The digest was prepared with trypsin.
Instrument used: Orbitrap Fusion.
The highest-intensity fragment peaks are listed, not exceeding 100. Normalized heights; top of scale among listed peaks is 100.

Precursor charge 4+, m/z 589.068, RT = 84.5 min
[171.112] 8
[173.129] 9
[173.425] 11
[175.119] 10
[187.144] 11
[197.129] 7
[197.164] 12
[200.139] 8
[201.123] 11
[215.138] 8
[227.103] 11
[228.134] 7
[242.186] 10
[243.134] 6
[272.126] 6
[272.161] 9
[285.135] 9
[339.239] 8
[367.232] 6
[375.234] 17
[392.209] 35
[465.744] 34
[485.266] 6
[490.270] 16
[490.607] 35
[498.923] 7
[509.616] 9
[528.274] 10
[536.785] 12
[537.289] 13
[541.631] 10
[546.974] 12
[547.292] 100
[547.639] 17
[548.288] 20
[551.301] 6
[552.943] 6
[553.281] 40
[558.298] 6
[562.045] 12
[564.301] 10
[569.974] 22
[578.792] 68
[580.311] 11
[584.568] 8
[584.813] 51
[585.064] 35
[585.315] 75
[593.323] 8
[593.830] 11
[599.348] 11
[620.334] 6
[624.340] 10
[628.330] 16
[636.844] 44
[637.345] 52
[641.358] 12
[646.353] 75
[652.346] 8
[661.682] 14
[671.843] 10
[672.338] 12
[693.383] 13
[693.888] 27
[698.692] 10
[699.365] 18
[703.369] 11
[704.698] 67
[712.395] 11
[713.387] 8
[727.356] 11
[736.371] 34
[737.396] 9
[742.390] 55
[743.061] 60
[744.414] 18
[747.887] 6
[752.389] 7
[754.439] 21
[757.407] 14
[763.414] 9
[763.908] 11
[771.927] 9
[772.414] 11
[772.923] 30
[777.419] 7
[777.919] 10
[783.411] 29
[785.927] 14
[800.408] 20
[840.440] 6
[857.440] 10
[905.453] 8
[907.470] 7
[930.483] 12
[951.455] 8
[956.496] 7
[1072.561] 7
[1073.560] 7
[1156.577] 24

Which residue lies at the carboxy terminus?
R (arginine).

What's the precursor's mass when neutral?
Taking the proton mass 1.00728 off the m/z and then multiplying by 4 gives 2352.243 Da.

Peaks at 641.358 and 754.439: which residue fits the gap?
Spacing 113.081 -> leucine or isoleucine (L/I), residue mass 113.084.

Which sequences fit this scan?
{"KIEAAQLKESVPEFHVGDTVR": "confident"}

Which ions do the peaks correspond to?
175.119 -> y1 | 375.234 -> y3 | 646.353 -> y6 | 783.411 -> y7 | 392.209 -> y7^2 | 930.483 -> y8 | 465.744 -> y8^2 | 1156.577 -> y10 | 578.792 -> y10^2 | 628.330 -> y11^2 | 671.843 -> y12^2 | 736.371 -> y13^2 | 800.408 -> y14^2 | 956.496 -> y17^2 | 661.682 -> y18^3 | 704.698 -> y19^3 | 742.390 -> y20^3 | 242.186 -> b2 | 641.358 -> b6 | 754.439 -> b7 | 599.348 -> b11^2 | 712.395 -> b13^2 | 785.927 -> b14^2 | 569.974 -> b15^3 | 727.356 -> y13-H2O^2 | 624.340 -> b6-NH3 | 777.419 -> b14-NH3^2 | 584.568 -> p-H2O^4 | 584.813 -> p-NH3^4 | 173.129 -> int TV-CO | 197.129 -> int VP | 201.123 -> int TV | 215.138 -> int IE-CO | 227.103 -> int PE | 243.134 -> int IE | 272.126 -> int EAA | 285.135 -> int FH | 585.064 -> p-NH3^4 M+1 | 585.315 -> p-NH3^4 M+2 | 777.919 -> b14-NH3^2 M+1

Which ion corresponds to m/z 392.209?
m/z 392.209: y7^2, the last 7 residues (HVGDTVR), charge 2+.

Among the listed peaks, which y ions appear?
y1, y3, y6, y7, y8, y10, y11, y12, y13, y14, y17, y18, y19 and y20.

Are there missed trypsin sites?
2 missed, following K1 and K8.

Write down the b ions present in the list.
b2, b6, b7, b11, b13, b14 and b15.